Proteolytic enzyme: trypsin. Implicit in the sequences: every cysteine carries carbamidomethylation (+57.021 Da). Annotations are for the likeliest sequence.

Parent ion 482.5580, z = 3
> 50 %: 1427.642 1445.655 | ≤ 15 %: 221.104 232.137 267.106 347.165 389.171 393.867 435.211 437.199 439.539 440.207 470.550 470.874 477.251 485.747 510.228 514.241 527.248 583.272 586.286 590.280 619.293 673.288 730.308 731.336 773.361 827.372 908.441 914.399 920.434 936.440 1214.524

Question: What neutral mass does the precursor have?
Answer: 1444.652 Da, which is the difference m/z − 1.00728 multiplied by 3.

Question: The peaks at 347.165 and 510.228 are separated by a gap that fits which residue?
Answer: The spacing comes out at 163.063. That corresponds to tyrosine (Y), residue mass 163.063.

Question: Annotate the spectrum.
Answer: y(2) (232.14); b(2) (267.11); y(3) (347.17); y(11)^3 (439.54); y(4) (510.23); b(4)-18 (514.24); y(10)^2 (590.28); b(5) (619.29); y(5) (673.29); y(6) (730.31); b(7) (773.36); y(7) (827.37); y(8) (914.40); b(8) (936.44); b(10) (1214.52); parent (1445.66)

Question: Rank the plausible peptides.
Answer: EHHKSPGYYDGR (confident)